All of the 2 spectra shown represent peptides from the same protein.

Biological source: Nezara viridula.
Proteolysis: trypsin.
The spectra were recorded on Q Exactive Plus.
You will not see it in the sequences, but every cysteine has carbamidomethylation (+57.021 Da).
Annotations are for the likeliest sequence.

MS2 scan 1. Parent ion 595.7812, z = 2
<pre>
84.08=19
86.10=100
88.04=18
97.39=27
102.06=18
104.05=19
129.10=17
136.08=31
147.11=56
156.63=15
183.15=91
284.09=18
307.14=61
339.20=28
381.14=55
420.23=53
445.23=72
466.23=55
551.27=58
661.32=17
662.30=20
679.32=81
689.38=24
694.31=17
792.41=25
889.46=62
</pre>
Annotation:
mz,ion
147.11,y(1) +K
307.14,y(2) +C
420.23,y(3) +L
551.27,y(4) +M
679.32,y(5) +Q
792.41,y(6) +I
889.46,y(7) +P
445.23,y(7)++
129.10,y(1)-H2O
662.30,y(5)-NH3
284.09,b(3)-H2O
381.14,b(4)-H2O
102.06,a(1)
339.20,internal PIQ
84.08,Imm-K-NH3
86.10,Imm-L/I
88.04,Imm-D
104.05,Imm-M
Leading candidate: EGDPIQMLCK
ID confidence: secure

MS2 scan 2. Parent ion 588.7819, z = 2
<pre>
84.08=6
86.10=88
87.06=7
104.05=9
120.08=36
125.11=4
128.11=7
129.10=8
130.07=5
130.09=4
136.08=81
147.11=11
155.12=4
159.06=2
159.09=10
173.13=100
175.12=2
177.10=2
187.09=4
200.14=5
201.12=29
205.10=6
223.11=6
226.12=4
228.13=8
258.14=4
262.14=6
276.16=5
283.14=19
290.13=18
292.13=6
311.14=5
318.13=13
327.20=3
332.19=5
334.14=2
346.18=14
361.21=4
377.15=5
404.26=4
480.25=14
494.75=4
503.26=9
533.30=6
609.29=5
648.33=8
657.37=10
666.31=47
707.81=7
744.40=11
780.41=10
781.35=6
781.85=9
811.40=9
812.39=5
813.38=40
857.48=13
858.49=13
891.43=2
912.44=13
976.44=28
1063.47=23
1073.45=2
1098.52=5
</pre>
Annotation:
mz,ion
147.11,y(1) +K
276.16,y(2) +E
480.25,y(4) +GF
609.29,y(5) +E
666.31,y(6) +G
813.38,y(7) +F
976.44,y(8) +Y
1063.47,y(9) +S
201.12,b(2) +LS
129.10,y(1)-H2O
130.09,y(1)-NH3
258.14,y(2)-H2O
346.18,b(3)-H2O
173.13,a(2)
177.10,internal FG-CO
205.10,internal FG
283.14,internal YF-CO
311.14,internal YF
334.14,internal FGE
84.08,Imm-K-NH3
86.10,Imm-L/I
120.08,Imm-F
136.08,Imm-Y
Leading candidate: LSYFGEGFEK
ID confidence: secure
Another precursor seems to contribute: SIFGGDSWTYDETRK (3+), giving y(3) 404.26, y(4) 533.30, y(5) 648.33, y(6) 811.40, y(7) 912.44, y(8) 1098.52

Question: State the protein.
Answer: Ig-like domain-containing protein (NEZAVI_LOCUS15784, A0A9P0HTV8).

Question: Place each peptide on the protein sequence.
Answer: EGDPIQMLCK (85-94), LSYFGEGFEK (123-132).

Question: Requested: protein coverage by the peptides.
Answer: Coverage 4% (20/545 residues).